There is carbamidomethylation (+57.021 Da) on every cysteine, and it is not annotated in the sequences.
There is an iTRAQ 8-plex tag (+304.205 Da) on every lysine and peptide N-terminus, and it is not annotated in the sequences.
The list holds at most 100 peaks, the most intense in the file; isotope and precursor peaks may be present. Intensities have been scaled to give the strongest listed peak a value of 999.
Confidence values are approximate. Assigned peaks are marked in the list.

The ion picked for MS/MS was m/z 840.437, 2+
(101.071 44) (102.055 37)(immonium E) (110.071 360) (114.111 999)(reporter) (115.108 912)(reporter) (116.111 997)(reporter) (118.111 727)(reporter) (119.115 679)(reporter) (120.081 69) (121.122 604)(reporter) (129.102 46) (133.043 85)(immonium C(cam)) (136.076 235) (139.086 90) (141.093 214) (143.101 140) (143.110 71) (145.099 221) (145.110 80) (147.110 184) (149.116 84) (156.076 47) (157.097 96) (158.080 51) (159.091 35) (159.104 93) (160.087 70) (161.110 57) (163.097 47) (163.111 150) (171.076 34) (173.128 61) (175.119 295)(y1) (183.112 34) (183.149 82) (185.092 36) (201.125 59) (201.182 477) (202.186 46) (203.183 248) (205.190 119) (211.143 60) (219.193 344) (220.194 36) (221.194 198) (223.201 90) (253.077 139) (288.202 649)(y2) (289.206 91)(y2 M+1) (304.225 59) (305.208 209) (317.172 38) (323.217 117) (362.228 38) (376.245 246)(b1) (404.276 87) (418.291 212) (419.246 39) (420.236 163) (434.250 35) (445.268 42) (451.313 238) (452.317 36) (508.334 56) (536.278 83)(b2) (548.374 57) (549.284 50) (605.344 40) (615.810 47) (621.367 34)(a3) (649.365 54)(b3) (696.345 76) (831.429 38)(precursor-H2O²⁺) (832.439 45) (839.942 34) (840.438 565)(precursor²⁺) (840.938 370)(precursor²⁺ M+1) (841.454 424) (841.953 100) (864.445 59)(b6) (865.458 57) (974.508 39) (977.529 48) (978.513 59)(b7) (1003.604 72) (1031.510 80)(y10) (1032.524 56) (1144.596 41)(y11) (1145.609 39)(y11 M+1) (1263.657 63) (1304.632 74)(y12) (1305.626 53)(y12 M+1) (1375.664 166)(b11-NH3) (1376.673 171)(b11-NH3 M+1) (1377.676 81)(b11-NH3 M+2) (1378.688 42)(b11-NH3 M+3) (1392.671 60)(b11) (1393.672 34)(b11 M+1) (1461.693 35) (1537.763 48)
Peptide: ACIGGTNLGEDIR 0.99
Mods: only the fixed ones; Elemental formula: C62[13C]7H118N21[15N]O24S; Bonds covered: 7 of 12; Source protein: RNA helicase (C7M84_018796, A0A423SGL7)

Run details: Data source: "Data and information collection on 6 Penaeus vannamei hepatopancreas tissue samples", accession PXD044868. The sample was prepared from Penaeus vannamei. The sample: material: hepatopancreas; treatment: white spot syndrome virus infection; time: 12 h post infection. Cleavage enzyme: trypsin. Measured on Q Exactive HF.